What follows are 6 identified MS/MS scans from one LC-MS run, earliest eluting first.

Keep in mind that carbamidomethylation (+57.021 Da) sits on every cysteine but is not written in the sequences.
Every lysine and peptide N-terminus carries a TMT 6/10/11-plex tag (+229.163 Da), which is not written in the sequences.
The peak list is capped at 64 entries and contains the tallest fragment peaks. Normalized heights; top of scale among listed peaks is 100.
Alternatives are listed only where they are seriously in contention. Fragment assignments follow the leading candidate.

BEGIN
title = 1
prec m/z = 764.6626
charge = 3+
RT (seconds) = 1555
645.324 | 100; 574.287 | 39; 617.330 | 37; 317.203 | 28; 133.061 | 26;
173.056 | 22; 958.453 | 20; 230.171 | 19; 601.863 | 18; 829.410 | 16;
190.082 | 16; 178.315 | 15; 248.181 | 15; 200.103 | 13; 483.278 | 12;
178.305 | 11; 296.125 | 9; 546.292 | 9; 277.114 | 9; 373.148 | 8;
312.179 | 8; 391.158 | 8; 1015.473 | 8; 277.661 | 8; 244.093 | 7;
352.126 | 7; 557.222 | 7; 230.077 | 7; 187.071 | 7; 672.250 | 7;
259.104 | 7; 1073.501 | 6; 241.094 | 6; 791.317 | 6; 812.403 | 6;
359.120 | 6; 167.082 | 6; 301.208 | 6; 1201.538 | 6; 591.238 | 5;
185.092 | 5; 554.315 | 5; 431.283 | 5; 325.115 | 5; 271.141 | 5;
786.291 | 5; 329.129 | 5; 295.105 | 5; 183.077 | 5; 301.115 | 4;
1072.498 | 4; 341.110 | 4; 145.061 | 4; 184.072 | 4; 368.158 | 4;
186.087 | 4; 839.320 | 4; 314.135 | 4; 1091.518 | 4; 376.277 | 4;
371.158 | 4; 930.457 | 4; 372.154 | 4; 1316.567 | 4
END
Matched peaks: y1 +N 133.061; y2 +G 190.082; y3 +S 277.114; y5 +GG 391.158; y7 +AE 591.238; b1 +S 317.203; b3 +PC 574.287; b4 +A 645.324; b6 +PS 829.410; b7 +E 958.453; b8 +G 1015.473; b9 +G 1072.498; b10 +E 1201.538; b11 +D 1316.567; y2-NH3 173.056; y3-H2O 259.104; y5-H2O 373.148; a3 546.292; a4 617.330; a7 930.457; internal-GS 145.061; internal-PS-H2O 167.082; internal-PS 185.092; internal-GGA 186.087; internal-EG 187.071; internal-AQ 200.103; internal-DGG 230.077; internal-EGG 244.093; internal-AAQ 271.141; internal-PSE-H2O 296.125; internal-DGGA 301.115; internal-PSE 314.135; internal-PCA 329.129; internal-GGED 359.120; internal-PSEG 371.158; internal-PSEGGE 557.222; whole tag 230.171; b9 13C 1073.501
Best match: SPCAPSEGGEDGGAAQAEGGSGN at M+1 (confidence 98%)
Cleavages seen: 14 of 22; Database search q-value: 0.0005

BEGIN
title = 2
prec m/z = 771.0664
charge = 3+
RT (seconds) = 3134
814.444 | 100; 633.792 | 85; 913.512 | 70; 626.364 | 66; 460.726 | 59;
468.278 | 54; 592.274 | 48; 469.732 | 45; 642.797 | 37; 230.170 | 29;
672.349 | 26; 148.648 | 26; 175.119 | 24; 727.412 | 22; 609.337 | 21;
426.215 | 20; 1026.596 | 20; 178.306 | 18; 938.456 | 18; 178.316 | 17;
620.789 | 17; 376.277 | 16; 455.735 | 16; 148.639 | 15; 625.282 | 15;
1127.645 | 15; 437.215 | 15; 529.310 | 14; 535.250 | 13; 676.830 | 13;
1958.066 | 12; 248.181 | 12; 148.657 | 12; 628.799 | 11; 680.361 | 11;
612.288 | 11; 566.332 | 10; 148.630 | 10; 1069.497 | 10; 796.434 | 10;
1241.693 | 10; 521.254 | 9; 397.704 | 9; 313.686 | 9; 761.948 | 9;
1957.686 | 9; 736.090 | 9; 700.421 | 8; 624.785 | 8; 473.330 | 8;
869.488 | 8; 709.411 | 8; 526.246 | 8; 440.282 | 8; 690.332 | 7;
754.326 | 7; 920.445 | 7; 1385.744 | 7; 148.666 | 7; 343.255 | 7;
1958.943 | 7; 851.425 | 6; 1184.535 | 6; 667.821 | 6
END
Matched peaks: y1 +R 175.119; y5 529.310; y6 +P 626.364; y6^2 313.686; y7 +T 727.412; y8 +S 814.444; y9 +V 913.512; y10 +L 1026.596; y11 +T 1127.645; y12 +N 1241.693; b2 +TH 468.278; b4 +PD 680.361; b5^2 +N 397.704; b6 +G 851.425; b6^2 426.215; b7 +S 938.456; b7^2 469.732; b8 +M 1069.497; b8^2 535.250; b9^2 +N 592.274; b10^2 +T 642.797; y6-NH3 609.337; y8-H2O 796.434; b7-H2O 920.445; b7-H2O^2 460.726; b8-H2O^2 526.246; b10-H2O^2 633.792; b11-H2O^2 690.332; a2 440.282; whole tag 230.170
Best match: THPDNGSMNTLVSTPPGSLR at M+1 (confidence 99%)
Cleavages seen: 14 of 19; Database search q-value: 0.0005

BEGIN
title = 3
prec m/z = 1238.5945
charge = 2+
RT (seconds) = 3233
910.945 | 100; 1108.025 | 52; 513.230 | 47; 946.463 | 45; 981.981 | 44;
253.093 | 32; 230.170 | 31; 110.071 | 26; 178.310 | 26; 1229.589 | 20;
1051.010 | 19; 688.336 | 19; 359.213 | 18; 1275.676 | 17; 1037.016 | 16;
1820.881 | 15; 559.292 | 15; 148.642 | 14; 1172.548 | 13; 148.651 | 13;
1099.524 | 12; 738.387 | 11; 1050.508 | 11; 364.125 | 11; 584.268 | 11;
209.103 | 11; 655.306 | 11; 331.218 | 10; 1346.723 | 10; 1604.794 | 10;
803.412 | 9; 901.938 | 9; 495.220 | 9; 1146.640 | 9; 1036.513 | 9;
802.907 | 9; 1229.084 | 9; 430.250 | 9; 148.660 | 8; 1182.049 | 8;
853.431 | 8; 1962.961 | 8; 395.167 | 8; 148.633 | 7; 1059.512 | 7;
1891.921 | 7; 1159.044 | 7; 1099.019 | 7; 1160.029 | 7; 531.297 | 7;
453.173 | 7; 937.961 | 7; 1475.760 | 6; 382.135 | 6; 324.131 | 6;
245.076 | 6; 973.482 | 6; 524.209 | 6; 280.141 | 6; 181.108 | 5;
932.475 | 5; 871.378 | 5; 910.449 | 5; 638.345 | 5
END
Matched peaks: y4 513.230; y5 +A 584.268; y6 +A 655.306; y8 +TD 871.378; b1 +E 359.213; b2 +A 430.250; b3 +E 559.292; b4 +E 688.336; b6 +TK 1146.640; b7 +E 1275.676; b8 +A 1346.723; b9 +E 1475.760; b9^2 738.387; b10 +E 1604.794; b10^2 802.907; b11^2 +T 853.431; b12 +D 1820.881; b12^2 910.945; b13 +A 1891.921; b13^2 946.463; b14 +A 1962.961; b14^2 981.981; b15^2 +H 1050.508; b16^2 +D 1108.025; b17^2 +E 1172.548; y4-H2O 495.220; b12-H2O^2 901.938; b16-H2O^2 1099.019; a1 331.218; a3 531.297; p-H2O^2 1229.084; p-NH3^2 1229.589; internal-AH-CO 181.108; internal-AH 209.103; internal-DE 245.076; internal-HD 253.093; internal-AAH 280.141; internal-AHD 324.131; internal-HDE-H2O 364.125; internal-HDE 382.135; internal-DAAH 395.167; internal-AHDE 453.173; Imm-H 110.071; whole tag 230.170; b10^2 13C 803.412; b15^2 13C 1051.010; b16-H2O^2 13C 1099.524
Best match: EAEETKEAEETDAAHDEL at M+1 (confidence 99%)
Cleavages seen: 16 of 17; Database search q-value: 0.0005

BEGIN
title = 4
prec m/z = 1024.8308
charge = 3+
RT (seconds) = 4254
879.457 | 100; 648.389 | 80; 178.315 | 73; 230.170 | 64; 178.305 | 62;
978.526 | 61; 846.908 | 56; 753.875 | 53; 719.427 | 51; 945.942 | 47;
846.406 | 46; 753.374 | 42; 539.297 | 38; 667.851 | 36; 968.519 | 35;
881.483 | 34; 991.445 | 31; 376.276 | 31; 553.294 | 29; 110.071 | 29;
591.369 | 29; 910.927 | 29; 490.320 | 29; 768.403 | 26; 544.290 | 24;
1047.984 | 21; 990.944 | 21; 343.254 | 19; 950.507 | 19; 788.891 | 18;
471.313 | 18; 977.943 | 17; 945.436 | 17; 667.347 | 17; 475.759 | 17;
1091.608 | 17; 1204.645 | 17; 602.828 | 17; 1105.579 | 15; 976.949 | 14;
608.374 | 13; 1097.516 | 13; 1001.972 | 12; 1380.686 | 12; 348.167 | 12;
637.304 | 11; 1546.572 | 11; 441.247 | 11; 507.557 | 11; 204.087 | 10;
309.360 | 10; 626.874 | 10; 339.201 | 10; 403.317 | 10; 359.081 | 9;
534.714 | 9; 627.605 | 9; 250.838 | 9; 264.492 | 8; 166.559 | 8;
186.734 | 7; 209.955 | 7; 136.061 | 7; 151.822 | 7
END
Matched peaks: y1 +K 376.276; y2 +N 490.320; y3 +T 591.369; y4 +G 648.389; y5 +A 719.427; y6 +C 879.457; y7 +V 978.526; y8 +L 1091.608; y10 +EC 1380.686; b1 +I 343.254; b2 +Q 471.313; b3 +H 608.374; b4 +C 768.403; b5 +L 881.483; b5^2 441.247; b6 +S 968.519; b7 +H 1105.579; b7^2 553.294; b8 +V 1204.645; b8^2 602.828; b9^2 +E 667.347; b11^2 +GD 753.374; b12^2 +A 788.891; b13^2 +D 846.406; b14^2 +E 910.927; b15^2 +C 990.944; b6-H2O 950.507; b6-H2O^2 475.759; b7-H2O^2 544.290; Imm-H 110.071; whole tag 230.170; b9^2 13C 667.851; b11^2 13C 753.875; b13^2 13C 846.908; b15^2 13C 991.445
Best match: IQHCLSHVEGDADECLVCAGTNK at M+1 (confidence 99%)
Cleavages seen: 21 of 22; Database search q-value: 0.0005

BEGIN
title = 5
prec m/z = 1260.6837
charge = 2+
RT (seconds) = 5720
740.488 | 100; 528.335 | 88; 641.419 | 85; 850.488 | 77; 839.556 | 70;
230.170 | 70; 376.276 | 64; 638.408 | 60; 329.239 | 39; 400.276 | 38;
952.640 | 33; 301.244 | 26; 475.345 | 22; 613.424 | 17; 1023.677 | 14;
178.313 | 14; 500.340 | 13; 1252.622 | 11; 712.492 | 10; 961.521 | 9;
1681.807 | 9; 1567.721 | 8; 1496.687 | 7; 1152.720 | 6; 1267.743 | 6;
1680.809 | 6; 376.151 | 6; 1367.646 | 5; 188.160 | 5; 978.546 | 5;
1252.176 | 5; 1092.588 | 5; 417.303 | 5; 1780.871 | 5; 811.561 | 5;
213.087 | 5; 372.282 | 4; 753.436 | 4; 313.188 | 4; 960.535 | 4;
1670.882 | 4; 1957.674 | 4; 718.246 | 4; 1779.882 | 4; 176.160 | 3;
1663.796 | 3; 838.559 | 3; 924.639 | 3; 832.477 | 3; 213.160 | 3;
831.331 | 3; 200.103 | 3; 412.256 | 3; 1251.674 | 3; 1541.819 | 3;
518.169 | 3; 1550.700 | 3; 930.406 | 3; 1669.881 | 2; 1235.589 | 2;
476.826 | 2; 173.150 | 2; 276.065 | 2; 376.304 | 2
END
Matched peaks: y1 +K 376.276; y2 +V 475.345; y3 +Y 638.408; y4 +D 753.436; y5 +P 850.488; y6 +Q 978.546; y7 +N 1092.588; y8 +C 1252.622; y9 +D 1367.646; y10 +E 1496.687; y11 +A 1567.721; y12 +L 1680.809; y13 +V 1779.882; b1 +V 329.239; b2 +A 400.276; b3 +Q 528.335; b4 +L 641.419; b5 +V 740.488; b6 +V 839.556; b7 +L 952.640; b8 +A 1023.677; b9 +E 1152.720; b10 +D 1267.743; b12 +CN 1541.819; b13 +Q 1669.881; y5-H2O 832.477; y6-H2O 960.535; y6-NH3 961.521; y8-NH3 1235.589; y11-NH3 1550.700; y12-NH3 1663.796; a1 301.244; a2 372.282; a3 500.340; a4 613.424; a5 712.492; a6 811.561; a7 924.639; p-NH3^2 1251.674; internal-AQ 200.103; internal-PD 213.087; internal-LV 213.160; internal-DC 276.065; internal-AQL 313.188; internal-PDY 376.151; internal-AQLV 412.256; internal-DCNQ 518.169; whole tag 230.170; p-NH3^2 13C 1252.176; b13 13C 1670.882; y12 13C 1681.807; y13 13C 1780.871
Best match: VAQLVVLAEDCNQPDYVK at M+1 (confidence 99%)
Cleavages seen: 17 of 17; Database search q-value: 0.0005

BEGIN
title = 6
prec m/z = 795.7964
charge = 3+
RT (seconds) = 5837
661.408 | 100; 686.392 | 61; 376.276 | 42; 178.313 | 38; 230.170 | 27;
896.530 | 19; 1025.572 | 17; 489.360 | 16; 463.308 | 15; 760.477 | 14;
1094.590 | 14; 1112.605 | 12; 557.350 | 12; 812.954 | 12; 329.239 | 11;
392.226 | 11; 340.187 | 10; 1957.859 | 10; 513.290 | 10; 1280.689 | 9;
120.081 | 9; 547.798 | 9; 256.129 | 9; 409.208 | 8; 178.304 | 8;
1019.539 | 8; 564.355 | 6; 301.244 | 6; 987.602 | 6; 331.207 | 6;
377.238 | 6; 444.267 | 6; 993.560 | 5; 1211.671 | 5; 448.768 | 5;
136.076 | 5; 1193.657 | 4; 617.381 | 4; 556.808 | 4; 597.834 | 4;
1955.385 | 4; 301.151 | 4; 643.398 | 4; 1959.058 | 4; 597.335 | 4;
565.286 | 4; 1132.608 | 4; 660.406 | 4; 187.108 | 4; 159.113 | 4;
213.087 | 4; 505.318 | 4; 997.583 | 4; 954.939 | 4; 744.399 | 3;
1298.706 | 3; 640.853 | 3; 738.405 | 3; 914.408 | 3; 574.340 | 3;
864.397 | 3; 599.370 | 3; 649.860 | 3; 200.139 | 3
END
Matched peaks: y1 +K 376.276; y2 +S 463.308; y3 +T 564.355; y4 +P 661.408; y4^2 331.207; y5 +V 760.477; y7 +NL 987.602; b2 +DV 444.267; b3 +I 557.350; b4 +E 686.392; b6 +PL 896.530; b7 +E 1025.572; b8 +S 1112.605; b9 +V 1211.671; b10 +S 1298.706; y4-H2O 643.398; b8-H2O 1094.590; b9-H2O 1193.657; b10-H2O 1280.689; a7 997.583; internal-SV-CO 159.113; internal-SV 187.108; internal-SVN 301.151; internal-IEP 340.187; whole tag 230.170
Best match: DVIEPLESVSVNLVPTSK at M+1 (confidence 98%)
Cleavages seen: 14 of 17; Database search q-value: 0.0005; Source protein: PsbP-like protein 1, chloroplastic (PPL1, P82538)

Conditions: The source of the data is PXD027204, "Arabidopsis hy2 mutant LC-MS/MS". The sample comes from Arabidopsis thaliana. The sample: strain: Col-4; material: seedlings; genotype: wild type; medium: half-strength Murashige and Skoog, 1% sucrose, agar; fraction: 5. The proteins had been digested by trypsin. Acquired on Orbitrap Fusion Lumos with HCD.